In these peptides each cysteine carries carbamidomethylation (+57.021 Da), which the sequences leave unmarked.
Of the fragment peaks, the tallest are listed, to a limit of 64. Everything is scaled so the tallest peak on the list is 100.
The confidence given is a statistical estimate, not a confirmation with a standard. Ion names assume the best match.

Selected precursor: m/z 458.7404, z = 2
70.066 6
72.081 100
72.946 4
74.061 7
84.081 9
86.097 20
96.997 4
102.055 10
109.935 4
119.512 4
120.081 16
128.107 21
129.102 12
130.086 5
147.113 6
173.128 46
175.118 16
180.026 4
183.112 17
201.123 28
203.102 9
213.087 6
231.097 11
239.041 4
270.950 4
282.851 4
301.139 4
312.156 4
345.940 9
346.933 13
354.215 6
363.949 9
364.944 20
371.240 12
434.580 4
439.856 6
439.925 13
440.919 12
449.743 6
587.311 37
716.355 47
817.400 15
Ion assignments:
- y(1) +R, 175.118
- y(3) +PV, 371.240
- y(5) +ES, 587.311
- y(6) +E, 716.355
- y(7) +T, 817.400
- b(2) +VT, 201.123
- y(3)-NH3, 354.215
- b(2)-H2O, 183.112
- b(3)-H2O, 312.156
- a(2), 173.128
- TE-CO internal, 203.102
- TE-H2O internal, 213.087
- TE internal, 231.097
- imm P, 70.066
- imm V, 72.081
- imm T, 74.061
- imm E, 102.055
Best candidate: VTEESPVR, 0.99
PTMs: none | Intensity explained: 64% | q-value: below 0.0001 | Protein match: Chorismate synthase (aroC, A0ABM5LY20) | Protein positions: 185-192 | Species: Bacillus atrophaeus | Measured neutral mass: 915.466 Da | Order not fixed by the main ion series: E4-S5, P6-V7

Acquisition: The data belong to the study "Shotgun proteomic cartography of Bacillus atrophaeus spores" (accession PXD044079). Sampled organism(s): Bacillus atrophaeus ATCC 9372. The protease used was trypsin. Source instrument: Q Exactive HF.